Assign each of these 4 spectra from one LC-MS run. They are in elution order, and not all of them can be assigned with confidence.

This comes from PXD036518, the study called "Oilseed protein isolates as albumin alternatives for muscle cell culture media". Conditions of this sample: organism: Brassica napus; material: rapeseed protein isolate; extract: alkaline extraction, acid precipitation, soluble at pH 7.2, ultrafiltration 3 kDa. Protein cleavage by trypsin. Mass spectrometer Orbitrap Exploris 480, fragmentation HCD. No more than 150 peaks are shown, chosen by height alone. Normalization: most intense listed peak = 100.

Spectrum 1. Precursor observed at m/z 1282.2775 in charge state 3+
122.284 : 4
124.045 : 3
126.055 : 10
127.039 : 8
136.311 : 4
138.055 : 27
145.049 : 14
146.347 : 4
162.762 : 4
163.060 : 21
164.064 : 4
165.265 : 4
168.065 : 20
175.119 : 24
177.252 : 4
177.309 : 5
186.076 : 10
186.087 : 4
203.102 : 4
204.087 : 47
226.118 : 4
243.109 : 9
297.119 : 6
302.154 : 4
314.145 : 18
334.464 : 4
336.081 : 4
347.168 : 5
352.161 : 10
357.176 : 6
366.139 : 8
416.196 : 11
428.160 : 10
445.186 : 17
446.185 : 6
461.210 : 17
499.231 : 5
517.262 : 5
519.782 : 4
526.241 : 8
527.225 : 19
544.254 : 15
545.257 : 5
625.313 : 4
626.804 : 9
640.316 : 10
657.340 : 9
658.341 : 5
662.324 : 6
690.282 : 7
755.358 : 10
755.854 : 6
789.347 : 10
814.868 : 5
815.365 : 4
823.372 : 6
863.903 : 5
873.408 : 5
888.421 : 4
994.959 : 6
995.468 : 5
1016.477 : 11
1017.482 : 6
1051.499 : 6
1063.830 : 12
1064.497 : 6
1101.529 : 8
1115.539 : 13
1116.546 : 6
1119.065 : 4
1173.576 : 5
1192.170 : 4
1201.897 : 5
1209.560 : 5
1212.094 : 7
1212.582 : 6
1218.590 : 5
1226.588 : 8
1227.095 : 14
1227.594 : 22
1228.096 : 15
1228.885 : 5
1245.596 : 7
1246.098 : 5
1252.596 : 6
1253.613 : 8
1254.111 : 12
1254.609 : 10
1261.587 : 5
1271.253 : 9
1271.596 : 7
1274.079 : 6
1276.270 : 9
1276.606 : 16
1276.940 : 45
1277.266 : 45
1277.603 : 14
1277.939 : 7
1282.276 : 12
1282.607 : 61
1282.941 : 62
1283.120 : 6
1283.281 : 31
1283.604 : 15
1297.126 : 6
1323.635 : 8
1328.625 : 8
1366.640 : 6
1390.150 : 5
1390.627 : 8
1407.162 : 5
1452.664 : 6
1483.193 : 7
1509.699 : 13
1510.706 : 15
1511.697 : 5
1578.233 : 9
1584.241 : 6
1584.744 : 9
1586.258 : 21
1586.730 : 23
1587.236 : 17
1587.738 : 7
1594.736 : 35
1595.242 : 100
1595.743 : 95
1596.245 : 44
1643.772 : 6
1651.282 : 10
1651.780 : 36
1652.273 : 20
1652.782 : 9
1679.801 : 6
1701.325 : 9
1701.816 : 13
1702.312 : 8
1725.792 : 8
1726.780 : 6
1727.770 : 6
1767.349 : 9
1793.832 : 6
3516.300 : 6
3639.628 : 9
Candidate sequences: {"QNAMVLPQW[+15.9949]NANANAVLYVTDGEAQIQVVNDNGDR isolated at M+1": "75%", "QNAMVLP[+15.9949]QWNANANAVLYVTDGEAQIQVVNDNGDR isolated at M+1": "15%"}
Same sequence; the site is what is uncertain.
Annotated peaks (top candidate): y1 = 175.119, y3 = 347.168, y4 = 461.210, y6 = 690.282, y7 = 789.347, y8 = 888.421, y9 = 1016.477, y25^2+ = 1323.635, b2 = 243.109, b3 = 314.145, b4 = 445.186, b5 = 544.254, b6 = 657.340, b3-NH3 = 297.119, b4-NH3 = 428.160, b5-H2O = 526.241, b5-NH3 = 527.225, b6-NH3 = 640.316, prec-NH3^3+ = 1276.270, AMV internal = 302.154, NAMV internal = 416.196, b5 13C = 545.257, b6 13C = 658.341, y9 13C = 1017.482, prec-NH3^3+ 13C = 1276.606, prec-NH3^3+ 13C2 = 1276.940, prec-NH3^3+ 13C3 = 1277.266

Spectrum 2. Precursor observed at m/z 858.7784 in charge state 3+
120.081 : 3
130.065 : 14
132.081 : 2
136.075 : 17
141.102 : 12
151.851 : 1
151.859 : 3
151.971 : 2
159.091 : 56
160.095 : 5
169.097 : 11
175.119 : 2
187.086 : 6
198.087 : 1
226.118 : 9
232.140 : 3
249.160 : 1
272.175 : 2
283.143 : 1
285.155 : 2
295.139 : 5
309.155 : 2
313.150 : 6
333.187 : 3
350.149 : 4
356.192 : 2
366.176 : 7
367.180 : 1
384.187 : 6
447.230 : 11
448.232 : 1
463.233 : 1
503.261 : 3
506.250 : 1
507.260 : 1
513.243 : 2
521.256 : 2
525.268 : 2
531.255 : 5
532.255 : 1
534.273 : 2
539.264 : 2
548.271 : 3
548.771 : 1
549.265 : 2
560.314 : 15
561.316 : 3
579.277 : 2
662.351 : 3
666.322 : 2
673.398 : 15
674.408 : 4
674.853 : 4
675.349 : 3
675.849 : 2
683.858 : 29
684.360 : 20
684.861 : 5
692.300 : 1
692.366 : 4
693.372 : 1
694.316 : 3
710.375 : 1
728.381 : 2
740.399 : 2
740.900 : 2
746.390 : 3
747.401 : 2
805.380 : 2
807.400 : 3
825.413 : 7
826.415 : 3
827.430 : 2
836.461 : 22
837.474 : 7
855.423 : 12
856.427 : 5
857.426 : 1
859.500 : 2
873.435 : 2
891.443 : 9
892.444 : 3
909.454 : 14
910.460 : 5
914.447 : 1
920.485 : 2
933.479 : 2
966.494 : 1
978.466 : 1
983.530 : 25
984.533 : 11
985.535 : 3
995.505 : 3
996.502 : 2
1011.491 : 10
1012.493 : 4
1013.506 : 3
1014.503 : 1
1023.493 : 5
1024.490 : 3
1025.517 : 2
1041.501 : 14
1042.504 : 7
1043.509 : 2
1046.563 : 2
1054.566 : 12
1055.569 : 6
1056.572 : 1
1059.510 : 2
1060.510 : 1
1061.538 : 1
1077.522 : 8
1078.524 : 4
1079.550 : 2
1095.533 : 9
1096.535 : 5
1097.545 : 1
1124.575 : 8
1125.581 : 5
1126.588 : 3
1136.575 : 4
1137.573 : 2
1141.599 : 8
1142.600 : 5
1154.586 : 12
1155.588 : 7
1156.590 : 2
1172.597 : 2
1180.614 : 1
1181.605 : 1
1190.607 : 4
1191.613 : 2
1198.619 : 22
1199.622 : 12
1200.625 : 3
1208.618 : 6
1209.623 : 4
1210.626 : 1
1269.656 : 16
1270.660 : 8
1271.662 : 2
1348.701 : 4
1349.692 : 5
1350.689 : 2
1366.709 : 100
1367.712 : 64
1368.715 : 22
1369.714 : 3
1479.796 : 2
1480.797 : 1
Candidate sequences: {"LK[+162.0528]GGDIYWIPAGSAFYLLNTGR": "85%", "other": "15%"}
Annotated peaks: y1 = 175.119, y2 = 232.140, y3 = 333.187, y4 = 447.230, y5 = 560.314, y6 = 673.398, y7 = 836.461, y8 = 983.530, y9 = 1054.566, y10 = 1141.599, y11 = 1198.619, y12 = 1269.656, y13 = 1366.709, y13^2+ = 683.858, y14 = 1479.796, y14^2+ = 740.399, b6 = 746.390, b7 = 909.454, b8 = 1095.533, b8^2+ = 548.271, b9 = 1208.618, y8-NH3 = 966.494, y10-NH3 = 1124.575, y11-H2O = 1180.614, y13-H2O = 1348.701, y13-NH3 = 1349.692, y13-H2O^2+ = 674.853, b6-H2O = 728.381, b7-H2O = 891.443, b8-H2O = 1077.522, b8-H2O^2+ = 539.264, b9-H2O = 1190.607, PA-CO internal = 141.102, PA internal = 169.097, PAG internal = 226.118, PAGS internal = 313.150, YW internal = 350.149, PAGSA internal = 384.187, IYW internal = 463.233, PAGSAF internal = 531.255, immonium F = 120.081, immonium Y = 136.075, immonium W = 159.091, immonium W 13C = 160.095, y4 13C = 448.232, PAGSAF internal 13C = 532.255, b8^2+ 13C = 548.771, y5 13C = 561.316, y6 13C = 674.408, y13-H2O^2+ 13C = 675.349, y13-H2O^2+ 13C2 = 675.849, y13^2+ 13C = 684.360, y13^2+ 13C2 = 684.861, y14^2+ 13C = 740.900, b7-H2O 13C = 892.444, b7 13C = 910.460, y8 13C = 984.533, y8 13C2 = 985.535, y9 13C = 1055.569, y9 13C2 = 1056.572, b8-H2O 13C = 1078.524, b8 13C = 1096.535, b8 13C2 = 1097.545, y10-NH3 13C = 1125.581, y10-NH3 13C2 = 1126.588, y10 13C = 1142.600, b9-H2O 13C = 1191.613, y11 13C = 1199.622, y11 13C2 = 1200.625, b9 13C = 1209.623, b9 13C2 = 1210.626, y12 13C = 1270.660, y12 13C2 = 1271.662, y13-NH3 13C = 1350.689, y13 13C = 1367.712, y13 13C2 = 1368.715, y13 13C3 = 1369.714, y14 13C = 1480.797

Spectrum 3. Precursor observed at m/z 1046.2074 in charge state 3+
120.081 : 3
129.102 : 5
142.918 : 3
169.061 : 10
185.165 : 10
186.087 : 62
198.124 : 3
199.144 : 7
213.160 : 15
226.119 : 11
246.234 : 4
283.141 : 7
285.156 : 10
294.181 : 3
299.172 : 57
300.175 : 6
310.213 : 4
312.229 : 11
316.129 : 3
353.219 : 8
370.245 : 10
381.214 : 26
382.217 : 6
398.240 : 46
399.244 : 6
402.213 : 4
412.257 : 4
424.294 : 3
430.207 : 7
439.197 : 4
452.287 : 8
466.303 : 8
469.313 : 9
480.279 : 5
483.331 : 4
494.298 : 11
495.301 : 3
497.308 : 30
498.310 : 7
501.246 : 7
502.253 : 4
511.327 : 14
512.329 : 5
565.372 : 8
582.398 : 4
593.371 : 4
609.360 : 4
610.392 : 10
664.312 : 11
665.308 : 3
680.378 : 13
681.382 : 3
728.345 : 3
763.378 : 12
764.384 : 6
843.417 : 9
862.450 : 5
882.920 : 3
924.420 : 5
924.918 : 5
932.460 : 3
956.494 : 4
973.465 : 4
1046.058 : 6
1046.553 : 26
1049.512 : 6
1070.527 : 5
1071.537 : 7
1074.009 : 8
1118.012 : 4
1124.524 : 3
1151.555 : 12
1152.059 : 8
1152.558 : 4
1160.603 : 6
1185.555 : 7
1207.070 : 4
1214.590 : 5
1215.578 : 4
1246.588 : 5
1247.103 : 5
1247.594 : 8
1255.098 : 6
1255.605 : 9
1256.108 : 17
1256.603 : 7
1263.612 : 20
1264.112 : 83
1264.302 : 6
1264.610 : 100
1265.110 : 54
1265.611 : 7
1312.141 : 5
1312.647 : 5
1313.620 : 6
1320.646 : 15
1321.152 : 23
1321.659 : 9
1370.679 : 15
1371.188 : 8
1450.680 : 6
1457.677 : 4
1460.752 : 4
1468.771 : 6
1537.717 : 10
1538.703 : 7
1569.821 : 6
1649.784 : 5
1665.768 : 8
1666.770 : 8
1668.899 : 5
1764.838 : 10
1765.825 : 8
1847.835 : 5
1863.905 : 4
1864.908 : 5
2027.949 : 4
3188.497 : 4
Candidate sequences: {"GQLVVIPQGFAYVVQSHQN[+0.9840]NFEWISFK": "90%", "GQLVVIPQGFAYVVQSHQNN[+0.9840]FEWISFK": "5%"}
Same sequence; the site is what is uncertain.
Annotated peaks (top candidate): y2 = 294.181, y3 = 381.214, y4 = 494.298, y5 = 680.378, y7 = 956.494, y8 = 1070.527, y9 = 1185.555, y10 = 1313.620, y11 = 1450.680, y12 = 1537.717, y13 = 1665.768, y14 = 1764.838, y14^2+ = 882.920, y15 = 1863.905, y15^2+ = 932.460, y17^2+ = 1049.512, y19^2+ = 1151.555, y20^2+ = 1215.578, y21^2+ = 1264.112, y22^2+ = 1320.646, b2 = 186.087, b3 = 299.172, b4 = 398.240, b5 = 497.308, b6 = 610.392, y1-H2O = 129.102, y20-NH3^2+ = 1207.070, y21-H2O^2+ = 1255.098, y22-NH3^2+ = 1312.141, b2-NH3 = 169.061, b5-NH3 = 480.279, b6-NH3 = 593.371, b16-H2O = 1668.899, a4 = 370.245, a5 = 469.313, a6 = 582.398, LV-CO internal = 185.165, PQ-CO internal = 198.124, VV internal = 199.144, LV internal = 213.160, PQ internal = 226.119, PQG internal = 283.141, VIP internal = 310.213, LVV internal = 312.229, EW internal = 316.129, PQGF internal = 430.207, GFAY internal = 439.197, PQGFA internal = 501.246, PQGFAY internal = 664.312, immonium F = 120.081, b3 13C = 300.175, y3 13C = 382.217, b4 13C = 399.244, y4 13C = 495.301, b5 13C = 498.310, PQGFA internal 13C = 502.253, y5 13C = 681.382, y8 13C = 1071.537, y19^2+ 13C = 1152.059, y19^2+ 13C2 = 1152.558, y21-H2O^2+ 13C = 1255.605, y21-H2O^2+ 13C2 = 1256.108, y21-H2O^2+ 13C3 = 1256.603, y21^2+ 13C = 1264.610, y21^2+ 13C2 = 1265.110, y21^2+ 13C3 = 1265.611, y22-NH3^2+ 13C = 1312.647, y22^2+ 13C = 1321.152, y22^2+ 13C2 = 1321.659, y13 13C = 1666.770, y15 13C = 1864.908

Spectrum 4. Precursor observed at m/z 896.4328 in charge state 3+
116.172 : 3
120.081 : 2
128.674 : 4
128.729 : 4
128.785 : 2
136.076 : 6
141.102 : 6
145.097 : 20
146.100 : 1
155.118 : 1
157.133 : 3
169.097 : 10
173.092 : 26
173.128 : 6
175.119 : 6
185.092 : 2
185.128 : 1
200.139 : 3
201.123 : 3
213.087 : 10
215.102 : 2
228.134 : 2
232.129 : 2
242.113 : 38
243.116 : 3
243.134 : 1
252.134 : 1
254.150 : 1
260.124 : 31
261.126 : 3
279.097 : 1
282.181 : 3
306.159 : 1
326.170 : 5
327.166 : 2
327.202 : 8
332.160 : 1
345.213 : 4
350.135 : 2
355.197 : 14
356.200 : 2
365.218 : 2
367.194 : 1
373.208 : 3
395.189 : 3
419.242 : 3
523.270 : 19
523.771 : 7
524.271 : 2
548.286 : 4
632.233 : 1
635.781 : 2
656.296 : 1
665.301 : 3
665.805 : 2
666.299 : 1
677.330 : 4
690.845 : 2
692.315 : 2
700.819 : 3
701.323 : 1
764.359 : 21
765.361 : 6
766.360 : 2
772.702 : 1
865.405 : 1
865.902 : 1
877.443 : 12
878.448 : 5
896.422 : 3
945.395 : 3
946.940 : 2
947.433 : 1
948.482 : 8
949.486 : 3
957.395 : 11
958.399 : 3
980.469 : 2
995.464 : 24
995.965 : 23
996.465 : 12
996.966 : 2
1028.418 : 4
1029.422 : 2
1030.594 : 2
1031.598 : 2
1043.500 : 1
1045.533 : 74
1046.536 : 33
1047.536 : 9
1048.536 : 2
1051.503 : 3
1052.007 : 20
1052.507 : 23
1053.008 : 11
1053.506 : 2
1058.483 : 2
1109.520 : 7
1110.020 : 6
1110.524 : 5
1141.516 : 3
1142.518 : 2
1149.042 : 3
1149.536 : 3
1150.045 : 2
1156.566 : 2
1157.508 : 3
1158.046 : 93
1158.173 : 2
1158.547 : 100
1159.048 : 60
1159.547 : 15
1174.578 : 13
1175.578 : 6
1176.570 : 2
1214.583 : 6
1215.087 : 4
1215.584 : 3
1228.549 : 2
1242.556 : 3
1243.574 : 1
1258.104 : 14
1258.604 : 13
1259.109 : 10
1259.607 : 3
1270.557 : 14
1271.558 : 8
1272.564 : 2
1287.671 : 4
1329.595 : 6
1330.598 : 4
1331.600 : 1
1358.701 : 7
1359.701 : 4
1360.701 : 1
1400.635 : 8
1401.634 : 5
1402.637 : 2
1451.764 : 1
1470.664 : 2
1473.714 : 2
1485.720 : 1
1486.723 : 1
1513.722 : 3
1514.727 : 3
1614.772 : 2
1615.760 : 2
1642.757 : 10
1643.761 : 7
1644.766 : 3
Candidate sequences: {"TASLPDLPYAYDALEPAISEEIMR plus a sodium ion in place of a proton (+21.982 Da), site not determined": "90%"}
Annotated peaks: y1 = 175.119, y2 = 306.159, y3 = 419.242, y4 = 548.286, y5 = 677.330, y6 = 764.359, y7 = 877.443, y8 = 948.482, y9 = 1045.533, y9^2+ = 523.270, y10 = 1174.578, y11 = 1287.671, y12 = 1358.701, y15^2+ = 865.405, y16^2+ = 946.940, y17^2+ = 995.464, y18^2+ = 1052.007, y19^2+ = 1109.520, y20^2+ = 1158.046, y21^2+ = 1214.583, y22^2+ = 1258.104, b2 = 173.092, b3 = 260.124, b4 = 373.208, b12 = 1329.595, b13 = 1400.635, b14 = 1513.722, b15 = 1642.757, y10-H2O = 1156.566, y18-NH3^2+ = 1043.500, y20-H2O^2+ = 1149.042, b3-H2O = 242.113, b4-H2O = 355.197, a2 = 145.097, a3 = 232.129, a4 = 345.213, a14 = 1485.720, a15 = 1614.772, PA-CO internal = 141.102, AL-CO internal = 157.133, PA internal = 169.097, SL-CO internal = 173.128, PD-CO internal = 185.092, AL internal = 185.128, SL internal = 201.123, PD internal = 213.087, LE internal = 243.134, PAI internal = 282.181, LPD internal = 326.170, PYA internal = 332.160, PYAYD[+21.9819] internal = 632.233, immonium Y = 136.076, a2 13C = 146.100, b3-H2O 13C = 243.116, b3 13C = 261.126, b4-H2O 13C = 356.200, y9^2+ 13C = 523.771, y9^2+ 13C2 = 524.271, y6 13C = 765.361, y6 13C2 = 766.360, y15^2+ 13C = 865.902, y7 13C = 878.448, y8 13C = 949.486, y17^2+ 13C = 995.965, y17^2+ 13C2 = 996.465, y17^2+ 13C3 = 996.966, y9 13C = 1046.536, y9 13C2 = 1047.536, y9 13C3 = 1048.536, y18^2+ 13C = 1052.507, y18^2+ 13C2 = 1053.008, y18^2+ 13C3 = 1053.506, y19^2+ 13C = 1110.020, y19^2+ 13C2 = 1110.524, y20-H2O^2+ 13C = 1149.536, y20-H2O^2+ 13C2 = 1150.045, y20^2+ 13C = 1158.547, y20^2+ 13C2 = 1159.048, y20^2+ 13C3 = 1159.547, y10 13C = 1175.578, y21^2+ 13C = 1215.087, y21^2+ 13C2 = 1215.584, y22^2+ 13C = 1258.604, y22^2+ 13C2 = 1259.109, y22^2+ 13C3 = 1259.607, b12 13C = 1330.598, b12 13C2 = 1331.600, y12 13C = 1359.701, y12 13C2 = 1360.701, b13 13C = 1401.634, b13 13C2 = 1402.637, a14 13C = 1486.723, b14 13C = 1514.727, b15 13C = 1643.761, b15 13C2 = 1644.766